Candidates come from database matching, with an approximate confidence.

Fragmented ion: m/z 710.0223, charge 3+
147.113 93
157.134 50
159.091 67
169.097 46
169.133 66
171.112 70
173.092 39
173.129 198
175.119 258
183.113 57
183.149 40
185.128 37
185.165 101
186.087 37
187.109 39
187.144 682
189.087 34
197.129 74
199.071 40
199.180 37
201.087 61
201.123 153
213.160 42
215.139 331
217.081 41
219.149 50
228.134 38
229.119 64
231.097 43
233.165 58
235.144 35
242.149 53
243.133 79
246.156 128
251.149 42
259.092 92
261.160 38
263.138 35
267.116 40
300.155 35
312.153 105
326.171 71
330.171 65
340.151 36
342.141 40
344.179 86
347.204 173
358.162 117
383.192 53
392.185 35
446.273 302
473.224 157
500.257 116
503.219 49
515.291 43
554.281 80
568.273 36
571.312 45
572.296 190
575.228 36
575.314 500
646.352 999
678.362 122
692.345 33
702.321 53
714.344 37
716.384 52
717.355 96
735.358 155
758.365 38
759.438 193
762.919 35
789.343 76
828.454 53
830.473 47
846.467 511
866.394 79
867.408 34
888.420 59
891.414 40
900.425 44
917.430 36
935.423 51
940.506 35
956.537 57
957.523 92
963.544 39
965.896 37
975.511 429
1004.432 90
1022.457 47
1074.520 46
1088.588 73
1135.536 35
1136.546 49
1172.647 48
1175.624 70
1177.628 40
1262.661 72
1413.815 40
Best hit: TIEEVYMSSIESLAEVTAR (confidence 99%)
Modified residues: none
Chemical formula: C91H150N22O34S
Mass error: +2.1 ppm
Matched intensity: 71%
Backbone bonds with an ion: 17 of 18
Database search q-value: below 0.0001
Protein: Protein NOXP20 (FAM114A1, Q8IWE2)
Protein's organism: Homo sapiens
Neutral mass: 2127.045 Da
Marked peaks:
int LA-CO 157.134
int TA 173.092
int SI-CO 173.129
y1 175.119
int SI-H2O 183.113
int LA 185.128
a2 187.144
int ES-CO 189.087
b2-H2O 197.129
int ES-H2O 199.071
int AE 201.087
int SI 201.123
b2 215.139
int ES 217.081
int EV 229.119
int EE-CO 231.097
int VY-CO 235.144
int IE 243.133
y2 246.156
int EE 259.092
int VY 263.138
int AEV 300.155
b3-H2O 326.171
int EEV-H2O 340.151
b3 344.179
y3 347.204
int EEV 358.162
y4 446.273
b4 473.224
b5-H2O 554.281
b5 572.296
y5 575.314
y6 646.352
b6 735.358
y7 759.438
y8-H2O 828.454
y8 846.467
b7 866.394
b8-H2O 935.423
y9 975.511
b9-H2O 1022.457
y10 1088.588
b10-H2O 1135.536
b10-H2O 13C 1136.546
y11 1175.624
y12 1262.661

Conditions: The study's record names Homo sapiens and Mus musculus. Enzymatic digestion was performed using trypsin. The instrument was Q Exactive.